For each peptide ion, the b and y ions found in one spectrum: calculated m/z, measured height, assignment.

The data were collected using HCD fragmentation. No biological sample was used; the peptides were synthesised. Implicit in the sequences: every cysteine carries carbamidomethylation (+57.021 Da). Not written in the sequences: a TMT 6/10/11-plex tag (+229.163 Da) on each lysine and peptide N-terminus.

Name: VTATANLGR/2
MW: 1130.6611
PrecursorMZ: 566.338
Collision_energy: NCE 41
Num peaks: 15
175.12 100 y_1
232.14 24 y_2
329.24 69 b_1
345.22 18 y_3
430.29 34 b_2
459.27 10 y_4
501.32 39 b_3
530.30 18 y_5
602.37 70 b_4
631.35 18 y_6
673.41 69 b_5
702.39 32 y_7
787.45 90 b_6
803.44 92 y_8
900.54 7 b_7

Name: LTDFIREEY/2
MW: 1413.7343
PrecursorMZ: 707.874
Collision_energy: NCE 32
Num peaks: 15
182.08 11 y_1
311.12 1 y_2
343.25 24 b_1
444.30 9 b_2
488.29 26 b_6 2+
552.82 13 b_7 2+
559.33 100 b_3
596.27 7 y_4
617.34 61 b_8 2+
706.40 57 b_4
709.35 6 y_5
819.48 33 b_5
856.42 97 y_6
971.45 12 y_7
1072.49 41 y_8

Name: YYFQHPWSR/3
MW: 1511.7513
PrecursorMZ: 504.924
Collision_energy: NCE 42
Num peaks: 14
175.12 31 y_1
262.15 19 y_2
273.15 15 y_4 2+
393.23 66 b_1
448.23 35 y_3
484.75 1 b_5 2+
545.28 100 y_4
556.30 93 b_2
682.34 9 y_5
703.37 40 b_3
810.40 2 y_6
831.42 19 b_4
957.47 1 y_7
1120.53 1 y_8

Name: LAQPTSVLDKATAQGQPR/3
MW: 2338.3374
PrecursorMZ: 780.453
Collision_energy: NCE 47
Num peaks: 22
175.12 23 y_1
272.17 30 y_2
343.25 100 b_1
400.23 4 y_3
414.29 86 b_2
457.25 12 y_4
542.35 69 b_3
585.31 6 y_5
593.35 14 y_9 2+
656.35 10 y_6
740.45 6 b_5
757.40 9 y_7
800.45 2 y_13 2+
827.48 7 b_6
828.43 12 y_8
842.51 2 b_12 2+
926.55 4 b_7
970.56 3 b_15 2+
1039.63 2 b_8
1154.66 4 b_9
1185.69 7 y_9
1300.72 3 y_10

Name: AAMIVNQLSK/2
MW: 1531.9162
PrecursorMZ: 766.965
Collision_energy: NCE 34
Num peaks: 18
301.21 56 b_1
372.24 53 b_2
376.28 44 y_1
463.31 64 y_2
503.28 100 b_3
576.39 39 y_3
616.37 89 b_4
704.45 25 y_4
715.44 61 b_5
818.49 74 y_5
829.48 21 b_6
917.56 62 y_6
957.54 34 b_7
1030.65 31 y_7
1070.62 24 b_8
1157.66 17 b_9
1161.69 26 y_8
1232.72 26 y_9

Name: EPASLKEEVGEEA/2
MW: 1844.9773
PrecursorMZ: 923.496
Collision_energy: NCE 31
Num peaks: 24
219.10 1 y_2
348.14 1 y_3
359.21 100 b_1
456.27 2 b_2
504.23 2 y_5
527.30 7 b_3
542.84 11 b_6 2+
607.36 20 b_7 2+
614.33 5 b_4
671.88 55 b_8 2+
721.42 51 b_9 2+
727.42 5 b_5
744.39 15 y_12 2+
749.93 18 b_10 2+
814.45 51 b_11 2+
878.97 61 b_12 2+
1084.68 3 b_6
1119.57 6 y_8
1213.72 1 b_7
1232.66 4 y_9
1319.69 4 y_10
1342.76 3 b_8
1390.73 2 y_11
1487.78 35 y_12

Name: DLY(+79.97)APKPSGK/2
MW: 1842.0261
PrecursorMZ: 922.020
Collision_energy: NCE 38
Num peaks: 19
345.20 55 b_1
376.28 10 y_1
433.30 12 y_2
458.28 28 b_2
487.82 1 y_5 2+
520.33 4 y_3
536.35 26 y_6 2+
571.87 12 y_7 2+
613.83 13 b_6 2+
617.38 100 y_4
693.38 7 y_8 2+
701.31 28 b_3
749.93 14 y_9 2+
772.35 22 b_4
869.40 2 b_5
974.64 4 y_5
1071.69 24 y_6
1142.73 9 y_7
1226.66 11 b_6

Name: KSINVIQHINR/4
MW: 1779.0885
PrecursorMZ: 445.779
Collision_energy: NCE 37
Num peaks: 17
175.12 12 y_1
270.16 5 y_4 2+
289.16 7 y_2
294.22 1 b_1 2+
334.19 1 y_5 2+
337.73 8 b_2 2+
394.28 19 b_3 2+
402.25 16 y_3
451.30 100 b_4 2+
500.83 36 b_5 2+
539.30 21 y_4
557.37 9 b_6 2+
621.40 4 b_7 2+
667.36 13 y_5
780.45 2 y_6
901.59 2 b_4
1000.66 1 b_5

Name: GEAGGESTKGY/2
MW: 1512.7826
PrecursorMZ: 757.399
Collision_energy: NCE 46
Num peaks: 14
287.19 43 b_1
416.23 100 b_2
487.27 33 b_3
544.29 33 b_4
596.36 28 y_3
601.31 34 b_5
697.41 19 y_4
730.36 65 b_6
784.44 25 y_5
817.39 35 b_7
918.44 14 b_8
970.50 6 y_7
1027.53 8 y_8
1098.56 9 y_9

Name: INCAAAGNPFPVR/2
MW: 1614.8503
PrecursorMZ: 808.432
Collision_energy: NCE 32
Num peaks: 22
175.12 41 y_1
343.25 58 b_1
371.24 26 y_3
457.30 25 b_2
518.31 3 y_4
615.36 26 y_5
617.33 20 b_3
688.36 24 b_4
729.40 7 y_6
759.40 38 b_5
786.43 21 y_7
830.44 26 b_6
857.46 23 y_8
887.46 23 b_7
928.50 27 y_9
999.54 24 y_10
1001.50 87 b_8
1098.56 5 b_9
1159.57 25 y_11
1245.62 31 b_10
1273.61 100 y_12
1441.75 14 b_12

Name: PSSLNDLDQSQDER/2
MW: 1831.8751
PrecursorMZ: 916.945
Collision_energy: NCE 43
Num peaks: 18
175.12 49 y_1
304.16 100 y_2
327.22 1 b_1
414.26 17 b_2
419.19 4 y_3
501.29 23 b_3
547.25 3 y_4
614.37 9 b_4
634.28 5 y_5
728.41 7 b_5
762.34 26 y_6
843.44 27 b_6
877.36 3 y_7
956.53 2 b_7
990.45 10 y_8
1071.55 8 b_8
1105.48 1 y_9
1219.52 1 y_10